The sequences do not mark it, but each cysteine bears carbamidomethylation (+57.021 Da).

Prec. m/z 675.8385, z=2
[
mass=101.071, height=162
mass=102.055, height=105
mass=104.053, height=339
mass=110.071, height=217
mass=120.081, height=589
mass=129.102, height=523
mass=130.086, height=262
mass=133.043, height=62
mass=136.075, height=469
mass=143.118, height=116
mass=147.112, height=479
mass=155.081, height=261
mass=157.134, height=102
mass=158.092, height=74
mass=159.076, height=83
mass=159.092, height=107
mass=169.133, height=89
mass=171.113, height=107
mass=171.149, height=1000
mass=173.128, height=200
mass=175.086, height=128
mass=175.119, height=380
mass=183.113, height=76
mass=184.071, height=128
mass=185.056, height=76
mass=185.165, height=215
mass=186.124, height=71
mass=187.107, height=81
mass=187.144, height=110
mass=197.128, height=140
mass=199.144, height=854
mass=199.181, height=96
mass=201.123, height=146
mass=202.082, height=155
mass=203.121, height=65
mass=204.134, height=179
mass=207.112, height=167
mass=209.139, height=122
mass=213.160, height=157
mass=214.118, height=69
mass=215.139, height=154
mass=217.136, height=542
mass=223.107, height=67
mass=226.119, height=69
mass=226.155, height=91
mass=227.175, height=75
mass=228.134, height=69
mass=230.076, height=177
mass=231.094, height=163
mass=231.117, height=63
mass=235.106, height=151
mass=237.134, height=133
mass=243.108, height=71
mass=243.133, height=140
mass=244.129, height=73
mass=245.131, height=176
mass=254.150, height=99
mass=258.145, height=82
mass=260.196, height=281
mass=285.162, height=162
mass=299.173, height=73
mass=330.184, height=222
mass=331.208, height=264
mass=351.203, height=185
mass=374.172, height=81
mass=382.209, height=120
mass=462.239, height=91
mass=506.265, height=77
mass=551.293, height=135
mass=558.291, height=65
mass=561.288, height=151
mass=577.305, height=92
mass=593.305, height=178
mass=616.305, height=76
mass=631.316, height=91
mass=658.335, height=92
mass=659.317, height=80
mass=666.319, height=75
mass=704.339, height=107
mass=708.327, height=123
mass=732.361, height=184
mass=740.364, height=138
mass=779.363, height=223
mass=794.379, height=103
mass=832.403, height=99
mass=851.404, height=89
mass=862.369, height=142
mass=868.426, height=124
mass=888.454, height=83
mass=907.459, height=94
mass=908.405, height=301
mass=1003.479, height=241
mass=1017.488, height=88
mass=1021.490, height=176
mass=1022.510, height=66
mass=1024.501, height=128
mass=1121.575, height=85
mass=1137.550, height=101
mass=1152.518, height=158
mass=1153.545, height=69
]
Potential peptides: {"VVMLEADNQFGK": "secure, 99%"}
PTMs: none | Formula: C59H95N15O19S | Calculated monoisotopic mass: 1349.6649 Da | Stretches of unproven order: N8-Q9
Ions assigned: 147.112 y1 | 204.134 y2 | 351.203 y3 | 593.305 y5 | 708.327 y6 | 779.363 y7 | 908.405 y8 | 1021.490 y9 | 1152.518 y10 | 199.144 b2 | 330.184 b3 | 129.102 y1-H2O | 130.086 y1-NH3 | 186.124 y2-H2O | 187.107 y2-NH3 | 462.239 y4-NH3 | 1003.479 y9-H2O | 740.364 b7-H2O | 171.149 a2 | 374.172 int(MLE) | 101.071 immonium Q | 102.055 immonium E | 104.053 immonium M | 120.081 immonium F

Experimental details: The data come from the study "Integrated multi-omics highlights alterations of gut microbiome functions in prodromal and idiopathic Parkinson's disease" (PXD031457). Conditions of this sample: organism: human gut metagenome; material: feces. The digest was prepared with trypsin. The instrument used was Q Exactive HF.